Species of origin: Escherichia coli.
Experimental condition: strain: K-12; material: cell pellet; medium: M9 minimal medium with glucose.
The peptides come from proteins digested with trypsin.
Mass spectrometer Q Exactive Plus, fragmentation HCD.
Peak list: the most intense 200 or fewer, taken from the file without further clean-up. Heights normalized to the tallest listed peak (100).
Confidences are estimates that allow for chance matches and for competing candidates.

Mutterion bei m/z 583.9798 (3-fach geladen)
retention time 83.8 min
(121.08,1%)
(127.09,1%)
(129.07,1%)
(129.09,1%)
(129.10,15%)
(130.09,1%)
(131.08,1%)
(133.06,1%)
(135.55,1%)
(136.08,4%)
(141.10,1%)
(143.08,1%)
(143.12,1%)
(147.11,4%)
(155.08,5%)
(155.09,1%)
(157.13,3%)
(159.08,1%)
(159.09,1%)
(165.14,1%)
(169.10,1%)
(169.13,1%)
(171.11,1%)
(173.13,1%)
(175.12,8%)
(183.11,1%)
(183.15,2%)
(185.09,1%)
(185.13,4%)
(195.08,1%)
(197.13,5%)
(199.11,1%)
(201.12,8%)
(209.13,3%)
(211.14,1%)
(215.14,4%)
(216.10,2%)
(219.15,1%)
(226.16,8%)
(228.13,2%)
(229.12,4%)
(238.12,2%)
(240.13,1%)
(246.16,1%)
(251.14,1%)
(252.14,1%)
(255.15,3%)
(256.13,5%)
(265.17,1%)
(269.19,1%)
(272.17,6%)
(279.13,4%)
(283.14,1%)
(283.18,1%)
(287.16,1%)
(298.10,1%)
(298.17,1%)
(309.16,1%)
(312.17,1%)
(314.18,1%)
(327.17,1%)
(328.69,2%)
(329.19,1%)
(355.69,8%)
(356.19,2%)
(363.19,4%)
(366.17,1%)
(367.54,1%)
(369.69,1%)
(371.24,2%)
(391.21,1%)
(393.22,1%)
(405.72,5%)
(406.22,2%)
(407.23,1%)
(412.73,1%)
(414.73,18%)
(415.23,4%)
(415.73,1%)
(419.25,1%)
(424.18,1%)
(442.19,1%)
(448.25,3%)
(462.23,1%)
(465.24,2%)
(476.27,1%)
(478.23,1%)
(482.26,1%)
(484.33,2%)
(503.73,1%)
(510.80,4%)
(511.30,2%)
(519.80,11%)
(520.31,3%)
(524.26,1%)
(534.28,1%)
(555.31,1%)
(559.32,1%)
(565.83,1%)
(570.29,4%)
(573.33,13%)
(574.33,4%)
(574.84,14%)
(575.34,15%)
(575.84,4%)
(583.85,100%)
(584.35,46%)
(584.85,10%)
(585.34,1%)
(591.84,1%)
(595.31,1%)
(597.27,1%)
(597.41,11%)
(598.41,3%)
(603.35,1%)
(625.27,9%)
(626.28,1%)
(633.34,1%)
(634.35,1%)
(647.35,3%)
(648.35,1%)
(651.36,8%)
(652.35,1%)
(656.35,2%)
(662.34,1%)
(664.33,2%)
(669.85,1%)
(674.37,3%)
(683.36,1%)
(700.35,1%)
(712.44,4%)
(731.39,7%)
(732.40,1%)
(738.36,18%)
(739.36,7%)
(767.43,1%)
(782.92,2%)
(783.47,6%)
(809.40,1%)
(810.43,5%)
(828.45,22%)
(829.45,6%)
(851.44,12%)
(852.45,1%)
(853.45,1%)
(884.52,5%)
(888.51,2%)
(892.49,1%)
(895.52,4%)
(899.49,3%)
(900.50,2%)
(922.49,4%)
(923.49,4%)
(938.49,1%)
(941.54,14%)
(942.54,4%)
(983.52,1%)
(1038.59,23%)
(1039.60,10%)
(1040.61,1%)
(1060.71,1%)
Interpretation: DIVHC[Carbamidomethyl]LIAPGTPLSEK - 99%
Mods: carbamidomethylation on C5; Formula: C77H128N20O24S; Calculated mass: 1748.9131 Da; Error: +2.5 ppm; Backbone bonds with an ion: 12 of 15; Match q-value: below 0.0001; Source protein: Uncharacterized HTH-type transcriptional regulator YdfH (ydfH, P0ACM3); Location: 24-39; Observed mass: 1748.918 Da; Order taken from the database: D1-I2, V3-H4, S14-E15
Fragment ions:
828.45  y8
738.36  b6
414.73  y8^2+
129.10  y1-18
573.33  y5
851.44  b7
625.27  b5
201.12  a2
731.39  y7
829.45  y8 M+1
810.43  y8-18
256.13  internal-PGT
405.72  y8-18^2+
922.49  b8
229.12  b2
147.11  y1
415.23  y8^2+ M+1
574.33  y5 M+1
363.19  y3
923.49  b8 M+1
674.37  y6
899.49  y9
465.24  b4
656.35  y6-18
900.50  y9 M+1
328.69  y6-18^2+
406.22  y8-18^2+ M+1
238.12  internal-PGT-18
852.45  b7 M+1
130.09  y1-17
298.17  internal-PLS
853.45  b7 M+2
732.40  y7 M+1
287.16  y5^2+
626.28  b5 M+1
415.73  y8^2+ M+2
369.69  b6^2+
555.31  y5-18
476.27  y4
327.17  internal-APGT
329.19  y6-18^2+ M+1